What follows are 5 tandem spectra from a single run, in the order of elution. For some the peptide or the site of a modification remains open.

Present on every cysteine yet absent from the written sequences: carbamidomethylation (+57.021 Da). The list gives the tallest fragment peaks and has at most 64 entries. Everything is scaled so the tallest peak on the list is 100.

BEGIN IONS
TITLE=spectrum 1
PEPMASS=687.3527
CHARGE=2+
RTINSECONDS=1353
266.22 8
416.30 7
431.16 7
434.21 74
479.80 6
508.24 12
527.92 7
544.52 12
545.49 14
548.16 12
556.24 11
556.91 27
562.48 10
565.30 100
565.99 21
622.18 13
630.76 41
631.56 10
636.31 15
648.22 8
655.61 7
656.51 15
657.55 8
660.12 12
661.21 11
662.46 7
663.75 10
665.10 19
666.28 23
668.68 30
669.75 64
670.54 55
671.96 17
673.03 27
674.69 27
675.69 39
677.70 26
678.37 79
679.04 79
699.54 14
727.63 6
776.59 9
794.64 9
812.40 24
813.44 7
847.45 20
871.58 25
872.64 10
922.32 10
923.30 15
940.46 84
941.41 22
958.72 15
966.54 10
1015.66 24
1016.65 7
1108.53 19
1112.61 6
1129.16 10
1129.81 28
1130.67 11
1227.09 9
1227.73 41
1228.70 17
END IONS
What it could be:
* IMNGSGDHQPALK[Label:13C(6)], confident, 99%
Molecular formula: C51[13C]6H94N18O19S | Calculated mass: 1372.6865 Da | Intensity explained: 43% | Protein: Mitochondrial dicarboxylate transporter (DIC1, Q06143) | Neutral mass: 1372.691 Da
Peak assignments:
266.22	y(2)
416.30	b(4)
434.21	y(4)
479.80	y(9)^2
508.24	y(10)^2
544.52	y(5)-18
562.48	y(5)
565.30	y(11)^2
630.76	y(12)^2
678.37	parent-18^2
699.54	y(6)
812.40	b(8)
813.44	b(8) iso1
871.58	y(8)
872.64	y(8) iso1
940.46	b(9)
941.41	b(9) iso1
958.72	y(9)
1015.66	y(10)
1016.65	y(10) iso1
1108.53	b(11)
1112.61	y(11)-17

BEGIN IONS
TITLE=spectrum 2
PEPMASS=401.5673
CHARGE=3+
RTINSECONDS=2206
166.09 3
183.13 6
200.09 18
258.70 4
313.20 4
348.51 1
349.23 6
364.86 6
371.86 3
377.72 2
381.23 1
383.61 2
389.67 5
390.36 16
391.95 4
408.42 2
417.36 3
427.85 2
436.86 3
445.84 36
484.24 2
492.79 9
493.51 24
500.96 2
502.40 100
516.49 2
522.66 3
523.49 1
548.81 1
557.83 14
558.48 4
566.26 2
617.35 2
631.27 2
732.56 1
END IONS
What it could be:
* AQIGTTDLHIK[Label:13C(6)], confident, 99%
Molecular formula: C46[13C]6H89N15O17 | Calculated mass: 1201.6762 Da | Intensity explained: 69% | Protein: Serine palmitoyltransferase 2 (LCB2, P40970) | Neutral mass: 1201.680 Da
Peak assignments:
183.13	b(2)-17
200.09	b(2)
258.70	y(4)^2
313.20	b(3)
391.95	b(8)-18^2
417.36	y(7)^2
436.86	y(8)-18^2
445.84	y(8)^2
493.51	y(9)-18^2
502.40	y(9)^2
516.49	y(4)

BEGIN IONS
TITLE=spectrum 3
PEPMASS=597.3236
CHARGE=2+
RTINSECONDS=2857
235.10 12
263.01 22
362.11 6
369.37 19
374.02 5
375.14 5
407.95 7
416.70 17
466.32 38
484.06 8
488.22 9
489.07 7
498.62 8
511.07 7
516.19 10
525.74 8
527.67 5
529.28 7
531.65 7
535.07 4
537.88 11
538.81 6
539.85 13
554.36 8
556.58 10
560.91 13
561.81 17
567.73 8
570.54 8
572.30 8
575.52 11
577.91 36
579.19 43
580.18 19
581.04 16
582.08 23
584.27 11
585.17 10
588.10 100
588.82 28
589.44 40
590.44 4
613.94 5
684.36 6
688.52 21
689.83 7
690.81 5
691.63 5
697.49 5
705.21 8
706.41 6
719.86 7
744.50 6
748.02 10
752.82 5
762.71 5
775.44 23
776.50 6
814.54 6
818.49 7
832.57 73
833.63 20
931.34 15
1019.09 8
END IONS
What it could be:
* DFVGSVTLGHR[Label:13C(6)], confident, 99%
Molecular formula: C46[13C]6H82N16O16 | Calculated mass: 1192.6296 Da | Intensity explained: 47% | Protein: Non-selective voltage-gated ion channel 2 (POR2, P40478) | Neutral mass: 1192.633 Da
Peak assignments:
235.10	a(2)
263.01	b(2)
362.11	b(3)
416.70	y(8)^2
466.32	y(9)^2
488.22	y(4) or b(5)-18
539.85	y(10)^2
572.30	y(5)-17
588.10	parent-18^2
589.44	y(5)
590.44	y(5) iso1
688.52	y(6)
775.44	y(7)
776.50	y(7) iso1
814.54	y(8)-18
832.57	y(8)
833.63	y(8) iso1
931.34	y(9)

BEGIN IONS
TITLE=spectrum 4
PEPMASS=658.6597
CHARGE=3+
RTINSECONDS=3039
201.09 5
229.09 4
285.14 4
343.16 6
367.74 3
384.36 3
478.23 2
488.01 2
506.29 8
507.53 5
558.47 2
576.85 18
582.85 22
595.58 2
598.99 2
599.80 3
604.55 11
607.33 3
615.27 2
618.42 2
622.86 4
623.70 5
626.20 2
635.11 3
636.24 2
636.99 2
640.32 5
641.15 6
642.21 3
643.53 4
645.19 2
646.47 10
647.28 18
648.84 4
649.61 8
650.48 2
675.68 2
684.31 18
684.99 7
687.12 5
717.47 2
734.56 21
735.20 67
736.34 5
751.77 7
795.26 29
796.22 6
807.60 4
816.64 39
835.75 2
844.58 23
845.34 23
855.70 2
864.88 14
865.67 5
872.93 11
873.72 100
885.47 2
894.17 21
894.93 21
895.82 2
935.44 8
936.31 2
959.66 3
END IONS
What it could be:
* DINYTCPLSGIPTHHSR[Label:13C(6)], likely, 80%
* other, unlikely, 20%
Neutral mass: 1972.957 Da
Peak assignments:
201.09	a(2)
229.09	b(2)
343.16	b(3)
506.29	b(4)
582.85	y(15)^3
604.55	y(11)^2
607.33	b(5)
643.53	y(5)
684.31	y(12)^2
735.20	y(13)^2
816.64	y(14)^2
845.34	b(15)-17^2 or b(15)-18^2
864.88	y(15)-17^2 or y(15)-18^2
873.72	y(15)^2

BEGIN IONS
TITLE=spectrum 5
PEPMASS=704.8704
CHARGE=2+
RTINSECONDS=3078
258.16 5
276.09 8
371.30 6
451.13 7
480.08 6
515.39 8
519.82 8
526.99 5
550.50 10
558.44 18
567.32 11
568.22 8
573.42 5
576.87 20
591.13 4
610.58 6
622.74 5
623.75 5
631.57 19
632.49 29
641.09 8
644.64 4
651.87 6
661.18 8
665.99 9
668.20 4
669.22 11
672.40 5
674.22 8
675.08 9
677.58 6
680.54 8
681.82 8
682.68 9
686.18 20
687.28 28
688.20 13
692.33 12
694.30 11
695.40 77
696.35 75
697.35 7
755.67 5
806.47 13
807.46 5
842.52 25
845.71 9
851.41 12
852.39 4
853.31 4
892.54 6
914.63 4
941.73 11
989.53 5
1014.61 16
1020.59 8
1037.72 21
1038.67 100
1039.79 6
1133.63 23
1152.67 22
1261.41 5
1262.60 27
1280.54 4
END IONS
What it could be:
* AGQNPVFHYLEK[Label:13C(6)], confident, 99%
Molecular formula: C59[13C]6H95N17O18 | Calculated mass: 1407.7242 Da | Intensity explained: 41% | Protein: Ingression protein 1 (INN1, P53901) | Neutral mass: 1407.726 Da
Peak assignments:
371.30	b(4)
451.13	b(5)-17
519.82	y(8)^2
558.44	y(4)
567.32	b(6)
576.87	y(9)^2
641.09	y(10)^2
695.40	y(5)
842.52	y(6)
851.41	b(8)
852.39	b(8) iso1
941.73	y(7)
1014.61	b(9)
1020.59	y(8)-18
1038.67	y(8)
1039.79	y(8) iso1
1152.67	y(9)

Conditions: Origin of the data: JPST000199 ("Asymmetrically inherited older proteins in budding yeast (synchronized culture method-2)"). The origin of the sample is Saccharomyces cerevisiae. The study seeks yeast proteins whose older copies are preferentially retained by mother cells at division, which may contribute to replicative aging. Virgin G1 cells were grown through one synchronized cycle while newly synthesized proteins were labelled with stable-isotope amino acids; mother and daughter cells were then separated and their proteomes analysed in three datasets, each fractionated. Sample details: run type: fraction series; material: daughter cells; time: one synchronized cell cycle from virgin G1 cells; fraction: 16. The peptides come from proteins digested with trypsin. Mass spectrometer used: LTQ Orbitrap. The fragment scans are low resolution (about ±0.5 m/z).